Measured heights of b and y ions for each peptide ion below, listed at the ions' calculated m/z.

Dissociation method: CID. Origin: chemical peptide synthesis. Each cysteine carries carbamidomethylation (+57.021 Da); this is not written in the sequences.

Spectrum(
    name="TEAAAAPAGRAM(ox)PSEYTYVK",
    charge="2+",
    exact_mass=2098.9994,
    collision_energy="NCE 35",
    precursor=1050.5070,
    peakList=[(673.356,400,"y(5)"),(793.388,400,"y(14) 2+"),(896.458,200,"b(10)"),(935.462,999,"y(18) 2+"),(977.454,200,"b(19) 2+"),(986.483,599,"y(8)"),(1114.531,599,"b(12)"),(1427.658,400,"b(15)"),(1585.768,599,"y(14)")]
)

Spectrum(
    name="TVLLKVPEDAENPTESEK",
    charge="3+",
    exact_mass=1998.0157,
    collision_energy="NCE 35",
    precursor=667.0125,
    peakList=[(201.123,30,"b(2)"),(314.207,30,"b(3)"),(345.669,30,"y(6) 2+"),(363.187,20,"y(3)"),(402.690,40,"y(7) 2+"),(427.292,20,"b(4)"),(467.212,20,"y(8) 2+"),(533.811,30,"b(10) 2+"),(555.386,20,"b(5)"),(598.332,110,"b(11) 2+"),(654.455,60,"b(6)"),(655.354,170,"b(12) 2+"),(690.330,130,"y(6)"),(722.826,10,"y(13) 2+"),(786.873,70,"y(14) 2+"),(804.373,90,"y(7)"),(818.925,20,"b(15) 2+"),(843.415,140,"y(15) 2+"),(899.957,999,"y(16) 2+"),(926.962,20,"b(17) 2+"),(933.416,30,"y(8)"),(995.577,10,"b(9)"),(1066.614,10,"b(10)"),(1195.657,20,"b(11)")]
)

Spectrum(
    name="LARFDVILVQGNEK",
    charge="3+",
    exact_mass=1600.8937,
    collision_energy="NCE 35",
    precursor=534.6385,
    peakList=[(185.128,36,"b(2)"),(244.653,12,"b(4) 2+"),(276.155,24,"y(2)"),(288.143,83,"y(5) 2+"),(337.677,238,"y(6) 2+"),(341.230,36,"b(3)"),(351.700,36,"b(6) 2+"),(390.198,59,"y(3)"),(394.219,488,"y(7) 2+"),(408.242,274,"b(7) 2+"),(447.220,654,"y(4)"),(450.761,250,"y(8) 2+"),(464.784,833,"b(8) 2+"),(488.298,36,"b(4)"),(500.295,131,"y(9) 2+"),(514.319,738,"b(9) 2+"),(575.278,714,"y(5)"),(578.348,345,"b(10) 2+"),(603.325,48,"b(5)"),(606.859,107,"b(11) 2+"),(631.343,24,"y(11) 2+"),(663.880,143,"b(12) 2+"),(674.347,999,"y(6)"),(702.393,250,"b(6)"),(709.394,48,"y(12) 2+"),(728.401,202,"b(13) 2+"),(744.912,36,"y(13) 2+"),(787.431,333,"y(7)"),(815.477,428,"b(7)"),(900.515,24,"y(8)"),(928.561,238,"b(8)"),(1027.630,48,"b(9)")]
)

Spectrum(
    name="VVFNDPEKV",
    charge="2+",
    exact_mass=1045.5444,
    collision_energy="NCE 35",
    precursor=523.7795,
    peakList=[(199.144,250,"b(2)"),(246.181,40,"y(2)"),(346.213,40,"b(3)"),(424.711,140,"y(7) 2+"),(460.255,30,"b(4)"),(465.240,140,"b(8) 2+"),(472.277,170,"y(4)"),(474.245,50,"y(8) 2+"),(575.282,160,"b(5)"),(587.304,50,"y(5)"),(701.346,120,"y(6)"),(801.378,180,"b(7)"),(848.415,999,"y(7)"),(929.473,140,"b(8)"),(947.483,30,"y(8)")]
)

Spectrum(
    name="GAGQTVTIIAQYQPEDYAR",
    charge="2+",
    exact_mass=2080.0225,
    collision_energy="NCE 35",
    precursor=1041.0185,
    peakList=[(409.219,80,"y(3)"),(415.194,10,"b(5)"),(514.262,30,"b(6)"),(524.246,60,"y(4)"),(615.310,20,"b(7)"),(653.289,20,"y(5)"),(677.325,20,"y(11) 2+"),(728.394,70,"b(8)"),(733.867,10,"y(12) 2+"),(750.342,999,"y(6)"),(841.478,110,"b(9)"),(878.400,340,"y(7)"),(884.449,20,"y(15) 2+"),(912.515,90,"b(10)"),(948.479,20,"y(16) 2+"),(976.989,10,"y(17) 2+"),(1012.508,20,"y(18) 2+"),(1169.522,280,"y(9)"),(1203.637,170,"b(12)"),(1240.559,559,"y(10)"),(1331.695,370,"b(13)"),(1353.643,500,"y(11)"),(1466.727,90,"y(12)"),(1557.791,10,"b(15)"),(1567.775,200,"y(13)"),(1666.844,30,"y(14)"),(1672.818,30,"b(16)"),(1767.891,20,"y(15)"),(1835.881,10,"b(17)"),(1906.918,20,"b(18)")]
)

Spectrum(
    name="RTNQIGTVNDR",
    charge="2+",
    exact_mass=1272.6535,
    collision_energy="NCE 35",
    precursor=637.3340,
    peakList=[(290.146,14,"y(2)"),(372.199,29,"b(3)"),(404.189,29,"y(3)"),(451.738,14,"y(8) 2+"),(500.258,87,"b(4)"),(503.257,72,"y(4)"),(550.278,29,"b(10) 2+"),(559.283,72,"y(10) 2+"),(604.305,101,"y(5)"),(613.342,217,"b(5)"),(661.326,116,"y(6)"),(670.363,72,"b(6)"),(771.411,87,"b(7)"),(774.410,87,"y(7)"),(870.479,174,"b(8)"),(902.469,43,"y(8)"),(984.522,87,"b(9)"),(1016.512,58,"y(9)"),(1099.549,999,"b(10)"),(1117.560,232,"y(10)")]
)

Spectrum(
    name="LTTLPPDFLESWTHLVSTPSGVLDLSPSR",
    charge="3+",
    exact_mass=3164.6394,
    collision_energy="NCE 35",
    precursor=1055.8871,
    peakList=[(429.271,200,"b(4)"),(1020.028,200,"b(18) 2+"),(1127.605,799,"y(11)"),(1214.630,200,"b(11)"),(1315.685,599,"y(13)"),(1320.669,799,"y(24) 2+"),(1360.713,400,"b(25) 2+"),(1425.737,400,"y(26) 2+"),(1476.261,999,"y(27) 2+")]
)

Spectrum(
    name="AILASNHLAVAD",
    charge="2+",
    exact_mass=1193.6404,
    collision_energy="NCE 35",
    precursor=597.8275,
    peakList=[(185.128,10,"b(2)"),(205.082,130,"y(2)"),(298.213,30,"b(3)"),(304.150,150,"y(3)"),(369.250,30,"b(4)"),(370.190,10,"y(7) 2+"),(375.187,20,"y(4)"),(410.737,40,"b(8) 2+"),(446.256,40,"b(9) 2+"),(456.282,10,"b(5)"),(488.271,90,"y(5)"),(495.790,320,"b(10) 2+"),(505.767,100,"y(10) 2+"),(531.309,999,"b(11) 2+"),(562.309,40,"y(11) 2+"),(570.325,200,"b(6)"),(707.383,30,"b(7)"),(739.373,20,"y(7)"),(820.468,40,"b(8)"),(826.405,60,"y(8)"),(891.505,549,"b(9)"),(897.442,80,"y(9)"),(990.573,569,"b(10)"),(1010.527,60,"y(10)"),(1061.610,10,"b(11)")]
)

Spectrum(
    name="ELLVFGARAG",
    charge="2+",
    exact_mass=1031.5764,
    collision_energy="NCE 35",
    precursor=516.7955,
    peakList=[(243.134,90,"b(2)"),(289.656,20,"y(6) 2+"),(303.178,90,"y(3)"),(339.190,50,"y(7) 2+"),(356.218,140,"b(3)"),(374.215,70,"y(4)"),(395.732,60,"y(8) 2+"),(431.236,470,"y(5)"),(443.761,150,"b(8) 2+"),(452.274,70,"y(9) 2+"),(455.286,250,"b(4)"),(479.279,190,"b(9) 2+"),(578.305,999,"y(6)"),(602.355,180,"b(5)"),(659.376,230,"b(6)"),(677.373,290,"y(7)"),(730.413,40,"b(7)"),(790.457,120,"y(8)"),(886.515,80,"b(8)")]
)

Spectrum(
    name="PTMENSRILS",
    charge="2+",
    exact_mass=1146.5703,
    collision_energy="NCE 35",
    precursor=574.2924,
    peakList=[(199.108,70,"b(2)"),(219.134,40,"y(2)"),(330.148,20,"b(3)"),(408.687,210,"b(7) 2+"),(459.191,110,"b(4)"),(465.229,539,"b(8) 2+"),(475.242,30,"y(8) 2+"),(488.319,30,"y(4)"),(521.771,999,"b(9) 2+"),(525.766,20,"y(9) 2+"),(689.394,130,"y(6)"),(816.367,70,"b(7)"),(818.437,130,"y(7)"),(929.451,140,"b(8)"),(949.477,250,"y(8)"),(1042.535,30,"b(9)"),(1050.525,70,"y(9)")]
)

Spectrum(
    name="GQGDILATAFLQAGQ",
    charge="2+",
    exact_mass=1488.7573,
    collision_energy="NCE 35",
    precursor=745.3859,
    peakList=[(243.109,61,"b(3)"),(275.135,106,"y(3)"),(358.136,76,"b(4)"),(403.194,288,"y(4)"),(471.220,454,"b(5)"),(516.278,469,"y(5)"),(584.304,757,"b(6)"),(655.341,999,"b(7)"),(663.346,832,"y(6)"),(734.383,469,"y(7)"),(756.389,545,"b(8)"),(827.426,802,"b(9)"),(835.431,666,"y(8)"),(906.468,454,"y(9)"),(974.494,726,"b(10)"),(1019.552,303,"y(10)"),(1087.578,681,"b(11)"),(1132.636,45,"y(11)"),(1215.637,817,"b(12)"),(1247.663,666,"y(12)"),(1286.674,257,"b(13)"),(1343.695,212,"b(14)")]
)

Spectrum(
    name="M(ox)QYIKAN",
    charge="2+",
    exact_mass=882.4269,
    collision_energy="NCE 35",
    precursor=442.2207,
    peakList=[(133.061,85,"y(1)"),(204.098,106,"y(2)"),(276.101,425,"b(2)"),(332.193,340,"y(3)"),(340.675,42,"b(5) 2+"),(368.703,42,"y(6) 2+"),(376.194,85,"b(6) 2+"),(445.277,21,"y(4)"),(552.249,191,"b(4)"),(608.340,999,"y(5)"),(680.344,64,"b(5)"),(736.399,21,"y(6)"),(751.381,170,"b(6)")]
)

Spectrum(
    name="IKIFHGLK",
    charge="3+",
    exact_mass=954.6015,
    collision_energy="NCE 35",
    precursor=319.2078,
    peakList=[(147.113,90,"y(1)"),(227.642,50,"y(4) 2+"),(242.186,100,"b(2)"),(260.197,20,"y(2)"),(301.176,150,"y(5) 2+"),(348.713,70,"b(6) 2+"),(355.270,10,"b(3)"),(357.719,999,"y(6) 2+"),(405.255,70,"b(7) 2+"),(421.766,899,"y(7) 2+"),(454.277,160,"y(4)"),(601.346,120,"y(5)"),(714.430,20,"y(6)")]
)